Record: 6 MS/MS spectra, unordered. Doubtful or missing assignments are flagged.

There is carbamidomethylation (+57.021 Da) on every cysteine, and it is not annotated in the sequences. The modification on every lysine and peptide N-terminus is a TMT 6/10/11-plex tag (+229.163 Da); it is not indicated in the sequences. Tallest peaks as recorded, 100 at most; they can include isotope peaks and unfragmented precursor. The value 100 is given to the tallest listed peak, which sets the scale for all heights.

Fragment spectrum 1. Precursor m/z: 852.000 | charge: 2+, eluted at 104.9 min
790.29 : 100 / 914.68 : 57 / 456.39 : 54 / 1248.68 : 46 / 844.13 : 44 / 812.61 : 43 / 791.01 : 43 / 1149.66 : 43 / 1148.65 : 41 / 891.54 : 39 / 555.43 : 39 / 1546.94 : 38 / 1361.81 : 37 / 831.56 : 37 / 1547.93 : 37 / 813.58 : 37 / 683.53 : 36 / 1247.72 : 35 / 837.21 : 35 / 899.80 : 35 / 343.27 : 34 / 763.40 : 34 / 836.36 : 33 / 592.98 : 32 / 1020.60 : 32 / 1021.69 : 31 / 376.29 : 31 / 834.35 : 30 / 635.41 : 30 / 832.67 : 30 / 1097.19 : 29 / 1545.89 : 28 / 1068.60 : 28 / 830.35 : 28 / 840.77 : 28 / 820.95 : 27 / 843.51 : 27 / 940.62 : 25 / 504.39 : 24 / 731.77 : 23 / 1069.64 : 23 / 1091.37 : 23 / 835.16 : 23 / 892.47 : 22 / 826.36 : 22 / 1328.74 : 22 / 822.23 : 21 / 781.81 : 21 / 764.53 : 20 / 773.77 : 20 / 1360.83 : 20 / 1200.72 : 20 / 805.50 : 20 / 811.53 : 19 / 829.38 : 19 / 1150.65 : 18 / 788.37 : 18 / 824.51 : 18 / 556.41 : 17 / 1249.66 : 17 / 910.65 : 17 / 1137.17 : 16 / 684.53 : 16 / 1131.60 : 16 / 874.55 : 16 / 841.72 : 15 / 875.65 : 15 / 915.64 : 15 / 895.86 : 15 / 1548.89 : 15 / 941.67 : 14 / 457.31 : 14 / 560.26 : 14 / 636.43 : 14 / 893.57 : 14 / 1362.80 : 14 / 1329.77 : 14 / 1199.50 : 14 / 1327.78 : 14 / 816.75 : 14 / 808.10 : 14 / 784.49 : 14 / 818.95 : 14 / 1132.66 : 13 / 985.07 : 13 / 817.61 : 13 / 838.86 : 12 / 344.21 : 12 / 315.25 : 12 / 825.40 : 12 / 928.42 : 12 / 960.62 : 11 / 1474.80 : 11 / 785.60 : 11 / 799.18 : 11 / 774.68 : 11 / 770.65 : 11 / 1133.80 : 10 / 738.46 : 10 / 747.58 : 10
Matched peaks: b2 (456.39); b5 (812.61); y7 (1148.65); y5 (891.54); b3 (555.43); b4 (683.53); y8 (1247.72); b1 (343.27); y4 (763.40); y6 (1020.60); y1 (376.29); y3 (635.41); b7 (1068.60); b6 (940.62); y2 (504.39); b7 M+1 (1069.64); y5 M+1 (892.47); y4 M+1 (764.53); y9 (1360.83); b3 M+1 (556.41); b4 M+1 (684.53); y7-NH3 (1131.60); y5-NH3 (874.55); b6 M+1 (941.67); b2 M+1 (457.31); y3 M+1 (636.43); b9 (1327.78); y7-NH3 M+1 (1132.66); a1 (315.25)
Sequences that fit:
#1 LLVQEQQMQK [99%]

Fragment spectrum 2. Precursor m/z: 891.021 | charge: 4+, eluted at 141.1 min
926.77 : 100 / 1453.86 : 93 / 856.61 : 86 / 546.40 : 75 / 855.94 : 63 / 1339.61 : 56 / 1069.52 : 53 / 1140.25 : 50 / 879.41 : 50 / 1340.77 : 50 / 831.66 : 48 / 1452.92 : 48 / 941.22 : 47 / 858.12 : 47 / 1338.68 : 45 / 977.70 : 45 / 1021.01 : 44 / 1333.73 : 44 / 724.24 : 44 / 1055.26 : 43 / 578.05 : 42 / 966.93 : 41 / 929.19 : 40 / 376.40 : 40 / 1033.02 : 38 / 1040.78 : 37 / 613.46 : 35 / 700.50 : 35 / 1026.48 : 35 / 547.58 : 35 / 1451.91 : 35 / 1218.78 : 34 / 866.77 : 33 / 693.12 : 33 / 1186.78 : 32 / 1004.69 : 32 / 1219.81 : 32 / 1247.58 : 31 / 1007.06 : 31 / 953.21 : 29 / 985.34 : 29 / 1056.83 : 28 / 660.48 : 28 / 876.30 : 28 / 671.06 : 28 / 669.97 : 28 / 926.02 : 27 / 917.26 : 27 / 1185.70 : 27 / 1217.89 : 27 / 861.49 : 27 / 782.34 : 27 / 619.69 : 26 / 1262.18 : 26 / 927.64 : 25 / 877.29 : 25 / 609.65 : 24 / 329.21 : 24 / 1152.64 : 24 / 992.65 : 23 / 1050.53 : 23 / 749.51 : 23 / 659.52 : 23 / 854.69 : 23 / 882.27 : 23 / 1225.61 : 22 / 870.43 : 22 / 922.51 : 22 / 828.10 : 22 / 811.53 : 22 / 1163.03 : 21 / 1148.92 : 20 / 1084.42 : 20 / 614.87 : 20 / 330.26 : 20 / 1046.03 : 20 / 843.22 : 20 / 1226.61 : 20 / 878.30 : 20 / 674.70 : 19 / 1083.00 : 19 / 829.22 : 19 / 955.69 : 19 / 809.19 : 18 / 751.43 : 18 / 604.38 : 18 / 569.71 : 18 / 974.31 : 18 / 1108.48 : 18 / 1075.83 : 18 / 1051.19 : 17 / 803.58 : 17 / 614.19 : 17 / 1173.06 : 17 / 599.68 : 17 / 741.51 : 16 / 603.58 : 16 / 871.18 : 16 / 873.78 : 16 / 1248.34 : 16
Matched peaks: y6 (926.77); b14++ (855.94); y22++ (1452.92); y1 (376.40); y14++ (1033.02); y7 (1040.78); y4 (700.50); b17++ (1026.48); y18++ (1262.18); y6 M+1 (927.64); y5-H2O (811.53); y16++ (1163.03); b18++ (1083.00); y3 (603.58)
Sequences that fit:
#1 NLISPDLGVVFLNVPENLKNPEPNIK [90%]

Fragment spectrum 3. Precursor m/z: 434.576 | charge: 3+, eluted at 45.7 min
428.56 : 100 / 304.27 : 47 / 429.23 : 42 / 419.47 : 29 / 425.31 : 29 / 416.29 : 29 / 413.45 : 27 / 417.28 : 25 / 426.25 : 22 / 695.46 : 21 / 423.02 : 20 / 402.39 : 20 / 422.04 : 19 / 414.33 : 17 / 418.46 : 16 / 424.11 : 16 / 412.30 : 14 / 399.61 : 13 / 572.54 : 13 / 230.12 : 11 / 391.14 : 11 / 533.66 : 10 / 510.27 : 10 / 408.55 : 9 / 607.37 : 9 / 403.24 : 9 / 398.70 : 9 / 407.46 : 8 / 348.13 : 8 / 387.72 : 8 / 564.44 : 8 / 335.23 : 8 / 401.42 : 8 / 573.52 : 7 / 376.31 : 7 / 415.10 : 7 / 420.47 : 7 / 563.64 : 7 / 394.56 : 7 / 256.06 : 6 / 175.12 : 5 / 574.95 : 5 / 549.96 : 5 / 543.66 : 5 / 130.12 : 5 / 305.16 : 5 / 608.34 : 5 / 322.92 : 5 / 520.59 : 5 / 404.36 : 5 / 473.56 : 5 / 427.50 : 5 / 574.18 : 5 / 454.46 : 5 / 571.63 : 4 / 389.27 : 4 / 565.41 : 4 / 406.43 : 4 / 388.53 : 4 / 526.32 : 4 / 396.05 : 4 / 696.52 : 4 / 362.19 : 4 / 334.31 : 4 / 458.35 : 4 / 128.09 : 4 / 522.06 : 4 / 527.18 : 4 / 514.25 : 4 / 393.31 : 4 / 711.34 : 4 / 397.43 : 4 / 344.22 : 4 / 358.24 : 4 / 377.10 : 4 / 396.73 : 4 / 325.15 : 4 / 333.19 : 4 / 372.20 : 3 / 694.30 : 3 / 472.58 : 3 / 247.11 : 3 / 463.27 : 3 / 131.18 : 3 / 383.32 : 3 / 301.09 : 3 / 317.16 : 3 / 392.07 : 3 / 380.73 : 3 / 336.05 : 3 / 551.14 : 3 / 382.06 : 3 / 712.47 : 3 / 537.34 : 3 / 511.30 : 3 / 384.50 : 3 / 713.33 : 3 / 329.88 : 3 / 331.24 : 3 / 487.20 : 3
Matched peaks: p-H2O+++ (428.56); y5++ (304.27); b5 (695.46); y4 (510.27); y5 (607.37); b5++ or y6++ (348.13); y1 (175.12); b5 M+1 (696.52); b1 (317.16)
Sequences that fit:
#1 SPPPSPPTHR [99%]

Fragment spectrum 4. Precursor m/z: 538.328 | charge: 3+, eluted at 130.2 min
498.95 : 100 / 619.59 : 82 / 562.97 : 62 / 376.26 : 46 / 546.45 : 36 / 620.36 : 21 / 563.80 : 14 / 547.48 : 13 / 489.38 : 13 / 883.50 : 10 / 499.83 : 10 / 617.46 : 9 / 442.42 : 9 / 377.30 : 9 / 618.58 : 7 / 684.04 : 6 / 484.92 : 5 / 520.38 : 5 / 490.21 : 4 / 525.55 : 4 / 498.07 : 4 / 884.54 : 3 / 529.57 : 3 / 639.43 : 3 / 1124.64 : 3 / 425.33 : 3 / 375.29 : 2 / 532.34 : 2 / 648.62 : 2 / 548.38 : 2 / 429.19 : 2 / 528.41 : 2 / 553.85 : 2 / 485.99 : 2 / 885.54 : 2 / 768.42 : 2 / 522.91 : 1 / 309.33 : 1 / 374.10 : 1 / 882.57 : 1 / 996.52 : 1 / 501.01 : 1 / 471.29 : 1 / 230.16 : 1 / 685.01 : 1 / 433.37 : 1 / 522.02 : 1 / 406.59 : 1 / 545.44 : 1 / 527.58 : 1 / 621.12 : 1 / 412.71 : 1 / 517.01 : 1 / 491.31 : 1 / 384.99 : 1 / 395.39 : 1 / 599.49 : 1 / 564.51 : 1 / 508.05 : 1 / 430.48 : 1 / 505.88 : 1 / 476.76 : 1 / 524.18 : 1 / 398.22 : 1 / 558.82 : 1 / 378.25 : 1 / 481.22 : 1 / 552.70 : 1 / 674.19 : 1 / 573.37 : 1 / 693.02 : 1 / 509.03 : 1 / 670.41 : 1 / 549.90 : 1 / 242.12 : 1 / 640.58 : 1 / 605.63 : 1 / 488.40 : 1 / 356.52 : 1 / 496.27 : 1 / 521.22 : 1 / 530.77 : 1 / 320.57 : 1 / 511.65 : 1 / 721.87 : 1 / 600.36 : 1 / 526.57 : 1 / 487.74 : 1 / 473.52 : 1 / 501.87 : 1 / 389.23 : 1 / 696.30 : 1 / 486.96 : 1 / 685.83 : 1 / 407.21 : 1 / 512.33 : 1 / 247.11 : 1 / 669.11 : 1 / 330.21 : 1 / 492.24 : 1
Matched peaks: b7++ (498.95); b10++ (619.59); b9++ (562.97); y1 (376.26); y3 (546.45); y3 M+1 (547.48); y2 (489.38); b6 (883.50); y4 (617.46); b6++ (442.42); y1 M+1 (377.30); y2 M+1 (490.21); b8-H2O++ (525.55); b6 M+1 (884.54); b4 (639.43); b9 (1124.64); p-H2O+++ (532.34); b2 (429.19); b4 M+1 (640.58)
Sequences that fit:
#1 AQPLEDLAGLK [99%]

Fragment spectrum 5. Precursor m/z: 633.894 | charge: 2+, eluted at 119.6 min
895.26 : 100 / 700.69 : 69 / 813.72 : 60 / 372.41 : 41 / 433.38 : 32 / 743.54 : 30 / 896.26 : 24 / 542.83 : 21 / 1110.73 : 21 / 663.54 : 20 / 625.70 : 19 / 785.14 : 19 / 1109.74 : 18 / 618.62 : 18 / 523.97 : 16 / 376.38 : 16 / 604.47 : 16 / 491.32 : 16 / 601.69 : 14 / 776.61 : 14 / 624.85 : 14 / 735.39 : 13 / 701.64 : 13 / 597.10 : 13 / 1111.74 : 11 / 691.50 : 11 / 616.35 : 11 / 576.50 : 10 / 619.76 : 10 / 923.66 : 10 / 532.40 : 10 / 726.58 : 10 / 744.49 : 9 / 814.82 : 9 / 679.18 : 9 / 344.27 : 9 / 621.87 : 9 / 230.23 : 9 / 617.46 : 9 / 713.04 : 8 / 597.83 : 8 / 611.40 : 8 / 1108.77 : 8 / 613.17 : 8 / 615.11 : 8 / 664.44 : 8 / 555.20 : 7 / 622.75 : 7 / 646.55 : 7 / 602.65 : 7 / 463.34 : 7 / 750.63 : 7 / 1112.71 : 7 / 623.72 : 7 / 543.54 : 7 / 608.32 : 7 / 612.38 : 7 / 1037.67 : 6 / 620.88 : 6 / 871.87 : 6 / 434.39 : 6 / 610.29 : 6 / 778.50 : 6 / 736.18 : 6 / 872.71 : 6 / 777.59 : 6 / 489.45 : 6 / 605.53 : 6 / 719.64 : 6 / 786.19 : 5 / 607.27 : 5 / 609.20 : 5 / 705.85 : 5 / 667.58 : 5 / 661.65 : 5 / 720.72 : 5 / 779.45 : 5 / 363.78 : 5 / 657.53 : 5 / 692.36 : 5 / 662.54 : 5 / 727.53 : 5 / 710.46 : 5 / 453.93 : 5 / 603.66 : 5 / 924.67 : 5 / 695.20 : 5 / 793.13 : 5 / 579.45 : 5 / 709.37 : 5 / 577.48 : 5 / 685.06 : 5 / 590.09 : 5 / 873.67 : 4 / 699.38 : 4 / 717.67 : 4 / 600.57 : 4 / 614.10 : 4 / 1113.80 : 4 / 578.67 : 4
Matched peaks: y4 (663.54); y1 (376.38); b3 (604.47); b2 (491.32); y5 (776.61); p-H2O++ (624.85); b4 (691.50); y3 or a3 (576.50); y6 (923.66); b1 (344.27); y4 M+1 (664.44); y4-NH3 (646.55); a2 (463.34); b5 (778.50); y5 M+1 (777.59); y2 (489.45); b3 M+1 (605.53); b4 M+1 (692.36); y6 M+1 (924.67)
Sequences that fit:
#1 NFLSSLK [75%]
#2 NFISSLK [15%]
The I/L forms fit the peaks equally well.

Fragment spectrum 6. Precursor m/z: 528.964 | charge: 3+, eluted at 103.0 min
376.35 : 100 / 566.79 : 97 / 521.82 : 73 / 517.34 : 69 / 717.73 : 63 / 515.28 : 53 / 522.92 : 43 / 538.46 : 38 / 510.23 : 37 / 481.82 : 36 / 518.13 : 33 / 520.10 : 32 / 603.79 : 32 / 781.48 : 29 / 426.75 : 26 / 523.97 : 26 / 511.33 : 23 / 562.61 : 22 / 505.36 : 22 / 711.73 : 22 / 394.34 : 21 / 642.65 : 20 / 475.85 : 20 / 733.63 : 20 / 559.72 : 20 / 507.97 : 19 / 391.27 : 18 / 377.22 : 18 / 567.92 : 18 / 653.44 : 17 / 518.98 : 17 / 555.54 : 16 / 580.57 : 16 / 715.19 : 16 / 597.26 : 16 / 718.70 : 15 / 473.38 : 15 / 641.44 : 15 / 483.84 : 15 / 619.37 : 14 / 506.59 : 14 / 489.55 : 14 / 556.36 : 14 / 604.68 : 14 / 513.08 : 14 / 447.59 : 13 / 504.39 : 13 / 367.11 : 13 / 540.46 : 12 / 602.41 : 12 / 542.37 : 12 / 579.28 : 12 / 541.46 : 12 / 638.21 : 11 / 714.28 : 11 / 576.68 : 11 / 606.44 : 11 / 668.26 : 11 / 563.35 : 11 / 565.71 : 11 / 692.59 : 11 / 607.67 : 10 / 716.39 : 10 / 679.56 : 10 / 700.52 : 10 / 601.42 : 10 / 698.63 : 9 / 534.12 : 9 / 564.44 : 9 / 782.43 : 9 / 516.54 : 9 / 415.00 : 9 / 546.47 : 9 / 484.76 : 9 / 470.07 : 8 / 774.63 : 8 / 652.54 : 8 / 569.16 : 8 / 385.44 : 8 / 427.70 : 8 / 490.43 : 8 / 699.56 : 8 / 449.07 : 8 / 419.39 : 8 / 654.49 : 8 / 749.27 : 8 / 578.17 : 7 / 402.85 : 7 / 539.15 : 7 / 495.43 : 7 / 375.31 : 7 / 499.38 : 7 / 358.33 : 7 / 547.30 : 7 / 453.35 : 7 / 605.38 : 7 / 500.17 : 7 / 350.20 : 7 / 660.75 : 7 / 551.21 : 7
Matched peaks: y1 (376.35); b4 (781.48); y1 M+1 (377.22); b3 (653.44); y3 (619.37); y2 (504.39); b2 (540.46); b4 M+1 (782.43); b3 M+1 (654.49); y5++ (402.85); b8++ (605.38)
Sequences that fit:
#1 YFLQANDQK [99%]

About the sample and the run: Sample origin: Homo sapiens. Proximity-labeling proteomics compared the interaction partners of the closely related G protein subunits Gαi1 and Gαi2 to explain why Gαi1 engages targets such as PDZ-RhoGEF more strongly. Labeled proteins were digested on bead, multiplexed with TMT 11-plex and fractionated, so each run mixes all conditions. On-bead tryptic digestion of proximity-labeled proteins, TMT 11-plex labeling, high-pH reversed-phase fractionation into eight fractions; nanoLC C18 50 cm, Orbitrap Fusion with multinotch SPS-MS3 quantitation. Protease used: trypsin. Instrument and fragmentation method: Orbitrap Fusion, CID. The fragment scans are low resolution (about ±0.5 m/z).